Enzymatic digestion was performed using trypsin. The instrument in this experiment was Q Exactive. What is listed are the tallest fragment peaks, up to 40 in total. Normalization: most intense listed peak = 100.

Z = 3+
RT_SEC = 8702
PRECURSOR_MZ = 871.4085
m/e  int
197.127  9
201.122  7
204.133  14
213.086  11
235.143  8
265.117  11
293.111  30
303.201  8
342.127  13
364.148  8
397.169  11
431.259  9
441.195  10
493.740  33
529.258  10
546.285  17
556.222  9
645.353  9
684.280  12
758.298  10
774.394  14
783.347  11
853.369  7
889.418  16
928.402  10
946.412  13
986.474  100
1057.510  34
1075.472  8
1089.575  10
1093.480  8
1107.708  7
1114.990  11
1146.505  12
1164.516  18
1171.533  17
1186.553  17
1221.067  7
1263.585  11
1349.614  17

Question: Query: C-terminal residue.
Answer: The residue is lysine (K).

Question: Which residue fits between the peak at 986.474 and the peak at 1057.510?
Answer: Difference 71.036, in line with alanine (A) (residue mass 71.037).

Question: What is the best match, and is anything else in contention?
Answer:
- EGLDMETIGFAVYEAPDEVDQVGK: firm, 99%

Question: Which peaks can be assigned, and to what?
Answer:
204.133: y2
213.086: PD internal
265.117: YE-CO internal
293.111: YE internal
303.201: y3
342.127: PDE internal
364.148: YEA internal
397.169: b4-H2O
431.259: y4
441.195: PDEV internal
493.740: y9++
529.258: y10++
546.285: y5
556.222: PDEVD internal
645.353: y6
684.280: PDEVDQ internal
758.298: b7-H2O
774.394: y7
889.418: y8
928.402: b9-H2O
946.412: b9
986.474: y9
1057.510: y10
1075.472: b10-H2O
1093.480: b10
1146.505: b11-H2O
1164.516: b11
1186.553: y11
1263.585: b12
1349.614: y12

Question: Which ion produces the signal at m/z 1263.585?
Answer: mz=1263.585; ion=b12; description=the first 12 residues (EGLDMETIGFAV), charge 1+